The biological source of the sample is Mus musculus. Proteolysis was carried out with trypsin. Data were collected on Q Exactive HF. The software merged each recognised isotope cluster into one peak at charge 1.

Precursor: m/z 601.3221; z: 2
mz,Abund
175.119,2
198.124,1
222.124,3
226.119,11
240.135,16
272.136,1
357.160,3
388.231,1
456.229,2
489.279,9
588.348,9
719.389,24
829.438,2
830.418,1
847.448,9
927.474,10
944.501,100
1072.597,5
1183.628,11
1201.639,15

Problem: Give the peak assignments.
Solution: y1 +R (175.119) | y3 +VN (388.231) | y4 +T (489.279) | y5 +V (588.348) | y6 +M (719.389) | y7 +Q (847.448) | y8 +P (944.501) | y9 +K (1072.597) | y2-NH3 (272.136) | y7-H2O (829.438) | y7-NH3 (830.418) | y8-NH3 (927.474) | b2-H2O (240.135) | precursor (1201.639) | int PQ-CO (198.124) | int PQ (226.119) | int PQM (357.160) | int PQMV (456.229)

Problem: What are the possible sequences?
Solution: EKPQMVTVNR, confident

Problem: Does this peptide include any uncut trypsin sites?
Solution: It has none.

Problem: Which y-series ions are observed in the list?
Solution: y1, y3, y4, y5, y6, y7, y8 and y9.

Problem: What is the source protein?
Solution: Cell division cycle and apoptosis regulator protein 1 (Ccar1, Q8CH18), residues 910 to 919.

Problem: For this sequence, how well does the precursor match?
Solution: The expected m/z is 601.3215, making the error +1.0 ppm.